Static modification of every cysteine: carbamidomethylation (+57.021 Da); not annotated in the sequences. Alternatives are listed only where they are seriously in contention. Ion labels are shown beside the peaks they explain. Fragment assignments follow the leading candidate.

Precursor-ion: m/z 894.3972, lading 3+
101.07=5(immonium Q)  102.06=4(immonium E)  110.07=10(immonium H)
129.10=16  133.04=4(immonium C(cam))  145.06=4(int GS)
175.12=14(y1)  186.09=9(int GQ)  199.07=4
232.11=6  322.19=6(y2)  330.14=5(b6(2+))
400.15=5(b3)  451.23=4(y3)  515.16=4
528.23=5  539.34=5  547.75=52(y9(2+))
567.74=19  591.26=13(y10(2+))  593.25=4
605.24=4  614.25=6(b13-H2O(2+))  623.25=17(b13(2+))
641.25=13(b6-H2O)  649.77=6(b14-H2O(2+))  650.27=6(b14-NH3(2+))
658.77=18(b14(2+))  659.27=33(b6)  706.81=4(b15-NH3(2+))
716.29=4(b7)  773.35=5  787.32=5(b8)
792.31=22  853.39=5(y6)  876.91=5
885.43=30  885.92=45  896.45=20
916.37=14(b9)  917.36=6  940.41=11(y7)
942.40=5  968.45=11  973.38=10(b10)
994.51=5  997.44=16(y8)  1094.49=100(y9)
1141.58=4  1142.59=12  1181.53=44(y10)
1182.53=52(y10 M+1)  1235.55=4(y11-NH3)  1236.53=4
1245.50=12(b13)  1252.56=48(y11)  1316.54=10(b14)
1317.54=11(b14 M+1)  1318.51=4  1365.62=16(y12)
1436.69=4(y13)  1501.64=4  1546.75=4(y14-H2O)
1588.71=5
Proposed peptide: MMHTSAGAEGSGQALASPGSCLEEFR
Match probability: 99%
Modified residues: only the fixed ones
Theoretical neutral mass: 2680.1680 Da
Order taken from the database: M1-H3, T4-A6, S11-Q13, C21-E23

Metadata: The sample under study is from Homo sapiens. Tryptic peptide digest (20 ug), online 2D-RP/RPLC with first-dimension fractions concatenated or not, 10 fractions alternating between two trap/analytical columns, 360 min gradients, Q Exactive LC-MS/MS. The sample: fraction: 04. The method of fragmentation was HCD.